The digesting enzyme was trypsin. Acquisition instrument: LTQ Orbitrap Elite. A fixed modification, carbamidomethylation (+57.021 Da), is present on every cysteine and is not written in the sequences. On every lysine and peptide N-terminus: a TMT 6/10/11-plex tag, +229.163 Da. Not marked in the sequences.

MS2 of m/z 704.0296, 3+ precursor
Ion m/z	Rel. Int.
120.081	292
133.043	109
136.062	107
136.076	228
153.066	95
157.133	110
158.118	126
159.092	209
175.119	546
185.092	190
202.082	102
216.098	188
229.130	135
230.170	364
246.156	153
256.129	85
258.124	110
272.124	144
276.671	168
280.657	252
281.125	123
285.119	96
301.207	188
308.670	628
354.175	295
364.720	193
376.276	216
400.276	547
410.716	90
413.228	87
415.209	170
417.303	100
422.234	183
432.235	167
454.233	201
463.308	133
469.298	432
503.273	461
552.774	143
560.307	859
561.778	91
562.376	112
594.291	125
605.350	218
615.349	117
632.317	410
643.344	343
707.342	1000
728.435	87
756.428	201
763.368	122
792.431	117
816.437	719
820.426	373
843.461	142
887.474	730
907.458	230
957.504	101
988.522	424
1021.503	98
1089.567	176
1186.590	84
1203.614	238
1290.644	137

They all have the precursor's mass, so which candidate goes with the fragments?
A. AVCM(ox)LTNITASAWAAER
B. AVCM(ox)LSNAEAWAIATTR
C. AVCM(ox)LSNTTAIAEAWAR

It's C: AVCM(ox)LSNTTAIAEAWAR.

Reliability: 0.99
Peak labels:
m/z 133.043: imm(C(cam))
m/z 159.092: imm(W)
m/z 175.119: y1
m/z 202.082: int(SN)
m/z 216.098: int(NT)
m/z 229.130: y2-NH3
m/z 230.170: intact tag
m/z 246.156: y2
m/z 258.124: int(AW)
m/z 272.124: int(AEA)
m/z 301.207: b1
m/z 400.276: b2
m/z 415.209: y3-NH3
m/z 432.235: y3
m/z 503.273: y4
m/z 560.307: b3
m/z 632.317: y5
m/z 643.344: b4-CH4SO
m/z 707.342: b4
m/z 756.428: b5-CH4SO
m/z 792.431: a5
m/z 816.437: y7
m/z 820.426: b5
m/z 843.461: b6-CH4SO
m/z 887.474: y8
m/z 907.458: b6
m/z 957.504: b7-CH4SO
m/z 988.522: y9
m/z 1021.503: b7
m/z 1089.567: y10
m/z 1186.590: y11-NH3
m/z 1203.614: y11
m/z 1290.644: y12